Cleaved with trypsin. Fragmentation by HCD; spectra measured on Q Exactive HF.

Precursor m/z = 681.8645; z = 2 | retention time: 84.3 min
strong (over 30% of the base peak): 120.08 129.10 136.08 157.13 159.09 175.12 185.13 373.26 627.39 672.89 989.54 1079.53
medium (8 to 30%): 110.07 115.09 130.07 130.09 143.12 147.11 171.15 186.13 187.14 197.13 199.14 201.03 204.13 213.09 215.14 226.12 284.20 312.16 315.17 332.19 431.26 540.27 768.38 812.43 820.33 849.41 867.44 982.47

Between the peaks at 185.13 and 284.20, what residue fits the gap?
Spacing 99.07 -> valine (V), residue mass 99.07.

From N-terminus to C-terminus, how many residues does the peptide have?
Length: 12 residues.

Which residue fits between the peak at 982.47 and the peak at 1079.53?
It works out to 97.06, which fits proline (P) (residue mass 97.05).

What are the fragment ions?
147.11 y1 +K; 768.38 y6; 867.44 y7 +V; 982.47 y8 +D; 1079.53 y9 +P; 540.27 y9++; 185.13 b2 +AI; 284.20 b3 +V; 129.10 y1-H2O; 130.09 y1-NH3; 157.13 a2; 312.16 internal VPD; 136.08 immonium Y

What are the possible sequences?
- AIVPDVSYEEIK (99%)

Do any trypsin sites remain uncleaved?
None present.

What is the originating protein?
Programmed cell death protein 4 (GEV33_004326, A0A8J6LEK0), residues 128 to 139.

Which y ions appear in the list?
y1, y6, y7, y8 and y9.

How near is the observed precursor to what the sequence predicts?
Calculated m/z 681.8612 implies an error of +4.8 ppm.